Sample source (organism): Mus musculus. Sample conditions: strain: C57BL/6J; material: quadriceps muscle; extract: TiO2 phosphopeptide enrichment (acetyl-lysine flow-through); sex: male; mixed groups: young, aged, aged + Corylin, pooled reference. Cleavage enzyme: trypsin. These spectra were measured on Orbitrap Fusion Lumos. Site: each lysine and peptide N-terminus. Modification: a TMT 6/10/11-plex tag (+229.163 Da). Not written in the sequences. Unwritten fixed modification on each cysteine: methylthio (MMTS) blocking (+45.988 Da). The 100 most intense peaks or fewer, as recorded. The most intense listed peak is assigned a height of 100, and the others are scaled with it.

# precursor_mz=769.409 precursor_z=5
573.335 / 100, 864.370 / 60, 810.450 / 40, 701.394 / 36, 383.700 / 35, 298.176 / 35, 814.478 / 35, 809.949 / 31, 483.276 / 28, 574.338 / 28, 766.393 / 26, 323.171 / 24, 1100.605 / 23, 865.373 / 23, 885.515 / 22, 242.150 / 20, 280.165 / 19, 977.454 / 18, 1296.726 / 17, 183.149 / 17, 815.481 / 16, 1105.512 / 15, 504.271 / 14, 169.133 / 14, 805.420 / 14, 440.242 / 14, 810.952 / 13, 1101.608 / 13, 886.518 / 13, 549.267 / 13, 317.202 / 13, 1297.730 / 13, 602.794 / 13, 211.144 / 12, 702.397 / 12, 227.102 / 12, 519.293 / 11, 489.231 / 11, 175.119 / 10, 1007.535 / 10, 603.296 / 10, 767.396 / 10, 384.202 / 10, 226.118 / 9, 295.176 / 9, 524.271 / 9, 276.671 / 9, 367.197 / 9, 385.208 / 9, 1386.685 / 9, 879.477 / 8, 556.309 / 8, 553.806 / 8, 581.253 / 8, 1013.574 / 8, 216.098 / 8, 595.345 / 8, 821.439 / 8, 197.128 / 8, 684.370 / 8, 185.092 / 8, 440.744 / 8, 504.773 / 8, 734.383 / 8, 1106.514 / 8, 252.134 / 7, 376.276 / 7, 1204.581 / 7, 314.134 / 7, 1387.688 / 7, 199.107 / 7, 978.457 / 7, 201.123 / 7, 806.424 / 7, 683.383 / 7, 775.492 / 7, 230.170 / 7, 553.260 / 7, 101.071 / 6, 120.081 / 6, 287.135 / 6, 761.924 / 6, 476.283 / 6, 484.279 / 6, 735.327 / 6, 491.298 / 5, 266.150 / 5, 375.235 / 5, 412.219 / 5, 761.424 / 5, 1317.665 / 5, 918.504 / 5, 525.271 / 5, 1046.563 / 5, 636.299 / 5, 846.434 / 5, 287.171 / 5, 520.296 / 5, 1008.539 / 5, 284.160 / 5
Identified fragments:
573.335 y_5
864.370 b_6
810.450 y_16++ 13C
701.394 y_6
298.176 int. LSP
814.478 y_7
809.949 y_16++
483.276 b_3-H3PO4
574.338 y_5 13C
766.393 b_6-H3PO4
323.171 int. PPGA
1100.605 y_10
865.373 b_6 13C
885.515 y_8
242.150 int. LQ
280.165 int. LSP-H2O
977.454 b_7
1296.726 y_12
183.149 int. PL-CO
815.481 y_7 13C
1105.512 b_8
169.133 int. PV-CO
810.952 y_16++ 13C2
1101.608 y_10 13C
886.518 y_8 13C
549.267 int. PEPPGA
317.202 b_1
1297.730 y_12 13C
211.144 int. PL
702.397 y_6 13C
227.102 int. PE
519.293 int. PPGAPV
175.119 y_1
1007.535 b_8-H3PO4
767.396 b_6-H3PO4 13C
226.118 int. QP
524.271 int. PLSPE
385.208 int. SPLS
1386.685 b_11-H2O
879.477 b_7-H3PO4
556.309 y_5-NH3
581.253 b_3
1013.574 y_9
216.098 int. SQ
595.345 int. PLSPLS
197.128 int. PV
684.370 y_6-NH3
185.092 int. SP
1106.514 b_8 13C
252.134 int. PPG
1204.581 b_9
314.134 int. SPE
1387.688 b_11-H2O 13C
199.107 int. PT
978.457 b_7 13C
201.123 int. LS
683.383 y_6-H2O
230.170 cleaved tag
553.260 a_3
101.071 Imm-Q
287.135 int. SQA
761.924 y_15++ 13C
476.283 y_4
484.279 b_3-H3PO4 13C
735.327 b_5
266.150 int. PVS-H2O
375.235 y_3
412.219 int. PVSQ
761.424 y_15++
1317.665 b_10
525.271 int. PLSPE 13C
287.171 y_5++
520.296 int. PPGAPV 13C
1008.539 b_8-H3PO4 13C
284.160 int. PVS
Likeliest peptide: SPS[Phospho]PGELQVLSPLSPLSPEPPGAPVSQALQPTSLR
Estimated confidence: 0.99
Other contenders: nothing close
Elemental formula: C165[13C]4H278N42[15N]O56P | Calculated mass: 3842.0070 Da | Share of listed intensity explained: 82% | Backbone bonds with an ion: 20 of 34 | Species: Mus musculus